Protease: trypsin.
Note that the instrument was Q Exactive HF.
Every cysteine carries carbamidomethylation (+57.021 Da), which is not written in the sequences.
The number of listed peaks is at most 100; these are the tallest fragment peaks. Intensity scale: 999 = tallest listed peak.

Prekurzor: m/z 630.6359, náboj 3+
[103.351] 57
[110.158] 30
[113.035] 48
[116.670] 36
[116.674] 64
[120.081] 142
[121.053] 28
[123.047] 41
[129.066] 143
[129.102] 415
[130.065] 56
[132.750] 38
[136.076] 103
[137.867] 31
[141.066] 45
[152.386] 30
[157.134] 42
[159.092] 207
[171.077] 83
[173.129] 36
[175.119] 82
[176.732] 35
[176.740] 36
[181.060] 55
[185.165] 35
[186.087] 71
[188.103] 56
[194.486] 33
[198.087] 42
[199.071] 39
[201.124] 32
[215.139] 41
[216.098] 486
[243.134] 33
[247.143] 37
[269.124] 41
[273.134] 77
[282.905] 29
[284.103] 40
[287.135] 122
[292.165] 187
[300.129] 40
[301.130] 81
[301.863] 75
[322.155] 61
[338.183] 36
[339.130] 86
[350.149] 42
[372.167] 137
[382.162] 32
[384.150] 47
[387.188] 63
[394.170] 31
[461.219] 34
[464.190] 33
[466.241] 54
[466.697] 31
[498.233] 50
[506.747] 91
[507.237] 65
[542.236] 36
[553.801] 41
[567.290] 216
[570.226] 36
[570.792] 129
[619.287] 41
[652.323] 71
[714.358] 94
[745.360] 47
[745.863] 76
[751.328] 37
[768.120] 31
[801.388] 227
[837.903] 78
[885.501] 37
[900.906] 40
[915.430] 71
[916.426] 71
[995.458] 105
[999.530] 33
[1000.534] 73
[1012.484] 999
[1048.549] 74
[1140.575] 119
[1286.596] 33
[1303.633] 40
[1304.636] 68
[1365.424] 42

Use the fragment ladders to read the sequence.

Precursor neutral mass is 1888.886 Da (m/z 630.6359, charge state 3+).

y series read C-terminus first; origin at water plus a proton (19.018):
y1 175.119: +156.101 = R
y2 338.183: +163.064 = Y
y3 466.241: +128.058 = Q
y4 567.290: +101.049 = T
y5 714.358: +147.068 = F
y6 801.388: +87.030 = S
y7 915.430: +114.042 = N
y8 1012.484: +97.054 = P
y9 1140.575: +128.091 = K
y10 1303.633: +163.058 = Y
Spacing between the final y ion and MH+: 586.26 = a gap, not read here

For the b series, read from the N-terminus and start from a proton (1.007):
b2 216.098: +215.091 = a gap, perhaps N + T, or Q + S
b3 287.135: +71.037 = A

Between the cleavages of b 287.135 and y 1303.633, by the precursor mass: 300.13 = a gap, perhaps H + Y, or N + W

From these steps alone: [215.091]A[300.13]YKPNSFTQYR.

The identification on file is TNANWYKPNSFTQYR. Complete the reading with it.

- TN: calculated 215.091, observed 215.091
- NW: calculated 300.122, observed 300.13
Peptide mass: 1888.886 Da (calculated).

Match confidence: 99%
Ions assigned: [(120.081, "F immonium"), (136.076, "Y immonium"), (159.092, "W immonium"), (175.119, "y1"), (186.087, "int. NA"), (188.103, "a2"), (198.087, "b2-H2O"), (199.071, "b2-NH3"), (216.098, "b2"), (269.124, "b3-H2O"), (273.134, "int. NW-CO"), (287.135, "b3"), (292.165, "int. YK"), (300.129, "int. NAN"), (301.130, "int. NW"), (322.155, "int. WY-CO"), (338.183, "y2"), (350.149, "int. WY"), (372.167, "int. ANW"), (384.150, "b4-NH3"), (464.190, "int. NWY"), (466.241, "y3"), (498.233, "y8-NH3 2+"), (506.747, "y8 2+"), (567.290, "y4"), (570.226, "b5-NH3"), (570.792, "y9 2+"), (652.323, "y10 2+"), (714.358, "y5"), (745.360, "y11 2+"), (745.863, "y11 2+ M+1"), (801.388, "y6"), (837.903, "y13 2+"), (915.430, "y7"), (916.426, "y7 M+1"), (995.458, "y8-NH3"), (1012.484, "y8"), (1140.575, "y9"), (1303.633, "y10")]